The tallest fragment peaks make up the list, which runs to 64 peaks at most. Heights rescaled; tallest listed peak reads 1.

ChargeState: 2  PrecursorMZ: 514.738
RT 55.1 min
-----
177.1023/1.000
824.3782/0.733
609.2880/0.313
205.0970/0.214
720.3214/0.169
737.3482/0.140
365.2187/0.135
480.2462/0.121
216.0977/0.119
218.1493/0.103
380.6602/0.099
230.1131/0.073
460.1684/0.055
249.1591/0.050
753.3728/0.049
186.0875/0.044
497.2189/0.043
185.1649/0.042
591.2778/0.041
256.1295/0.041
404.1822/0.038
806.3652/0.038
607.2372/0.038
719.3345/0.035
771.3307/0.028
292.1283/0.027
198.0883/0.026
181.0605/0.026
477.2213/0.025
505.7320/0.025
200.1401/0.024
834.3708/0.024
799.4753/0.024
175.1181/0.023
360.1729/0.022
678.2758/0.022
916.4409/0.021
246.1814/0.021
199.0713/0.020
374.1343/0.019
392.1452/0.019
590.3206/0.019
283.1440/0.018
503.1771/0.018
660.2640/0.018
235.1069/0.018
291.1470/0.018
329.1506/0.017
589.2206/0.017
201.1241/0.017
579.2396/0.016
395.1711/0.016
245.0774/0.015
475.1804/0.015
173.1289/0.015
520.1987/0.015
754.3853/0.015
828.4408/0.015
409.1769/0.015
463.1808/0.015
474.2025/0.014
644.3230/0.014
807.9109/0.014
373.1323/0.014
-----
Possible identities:
1. GFSQEDFAK (0.99)
Elemental formula: C46H65N11O16
Monoisotopic mass: 1027.4611 Da
Explained intensity: 78%
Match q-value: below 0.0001
Protein match: Uncharacterized phosphosugar isomerase aq_1546 (aq_1546, O67500)
Precursor neutral mass: 1027.461 Da
Fragment annotation: y2 218.1493 | y3 365.2187 | y4 480.2462 | y5 609.2880 | y6 737.3482 | y7 824.3782 | b2 205.0970 | b3 292.1283 | y2-H2O 200.1401 | y2-NH3 201.1241 | y5-H2O 591.2778 | y6-H2O 719.3345 | y6-NH3 720.3214 | y6-H2O^2 360.1729 | y7-H2O 806.3652 | y7-NH3^2 404.1822 | y8-H2O^2 477.2213 | a2 177.1023 | precursor-H2O^2 505.7320 | SQ-H2O internal 198.0883 | SQ internal 216.0977 | FS internal 235.1069 | ED internal 245.0774 | QED internal 373.1323 | EDF-H2O internal 374.1343 | EDF internal 392.1452 | SQED internal 460.1684 | EDFA internal 463.1808

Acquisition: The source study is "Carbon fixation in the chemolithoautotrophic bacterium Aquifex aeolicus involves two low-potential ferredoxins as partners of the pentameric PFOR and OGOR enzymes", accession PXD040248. Sample organism: Aquifex aeolicus. Conditions of this sample: strain: VF5; material: cells; medium: SME mineral medium with thiosulfate under H2/CO2; time: late exponential phase; extract: total protein extract (5% SDS), S-Trap digestion. The enzyme used for digestion was trypsin. Spectra were recorded on Q Exactive using HCD fragmentation.